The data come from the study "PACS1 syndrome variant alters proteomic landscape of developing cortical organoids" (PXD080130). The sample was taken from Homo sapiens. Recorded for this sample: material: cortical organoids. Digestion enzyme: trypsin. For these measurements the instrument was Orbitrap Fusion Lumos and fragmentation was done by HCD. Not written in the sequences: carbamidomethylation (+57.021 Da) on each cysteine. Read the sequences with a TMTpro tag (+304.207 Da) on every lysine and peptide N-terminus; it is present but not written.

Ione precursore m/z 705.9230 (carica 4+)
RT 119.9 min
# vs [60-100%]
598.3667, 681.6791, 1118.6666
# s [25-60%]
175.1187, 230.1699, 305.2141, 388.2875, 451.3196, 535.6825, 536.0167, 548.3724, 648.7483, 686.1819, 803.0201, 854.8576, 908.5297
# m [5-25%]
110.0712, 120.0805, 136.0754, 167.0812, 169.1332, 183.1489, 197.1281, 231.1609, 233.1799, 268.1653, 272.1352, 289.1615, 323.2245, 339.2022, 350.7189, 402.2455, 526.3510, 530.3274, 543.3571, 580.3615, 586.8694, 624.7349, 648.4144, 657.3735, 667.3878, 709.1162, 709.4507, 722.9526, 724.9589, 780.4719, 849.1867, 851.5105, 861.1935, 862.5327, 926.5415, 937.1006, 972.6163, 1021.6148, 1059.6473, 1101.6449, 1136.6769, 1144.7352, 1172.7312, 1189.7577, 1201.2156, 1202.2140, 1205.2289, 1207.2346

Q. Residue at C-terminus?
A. R = arginine.

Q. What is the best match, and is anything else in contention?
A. RVPTTLSIKPLGAIS[+79.9663]PVLNR
Match confidence: high

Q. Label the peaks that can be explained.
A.
175.1187 → y1 +R
289.1615 → y2 +N
402.2455 → y3 +L
598.3667 → y5 +PV
231.1609 → b1++ +R
972.6163 → b6
1059.6473 → b7 +S
530.3274 → b7++
1172.7312 → b8 +I
586.8694 → b8++
803.0201 → b9++ +K
535.6825 → b9+++
624.7349 → b12+++ +PLG
648.4144 → b13+++ +A
272.1352 → y2-NH3
667.3878 → y6-H3PO4
780.4719 → y7-H3PO4
851.5105 → y8-H3PO4
908.5297 → y9-H3PO4
1021.6148 → y10-H3PO4
1118.6666 → y11-H3PO4
543.3571 → b2-NH3
1201.2156 → b17-H2O++
1144.7352 → a8
268.1653 → internal PLG
339.2022 → internal PLGA
305.2141 → tag ion
536.0167 → b9+++ isotope
648.7483 → b13+++ isotope

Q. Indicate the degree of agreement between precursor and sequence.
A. Theoretical m/z 705.9235; mass error -0.7 ppm.

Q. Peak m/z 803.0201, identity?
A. The signal at m/z 803.0201 corresponds to b9++, namely the first 9 residues (RVPTTLSIK), charge 2+.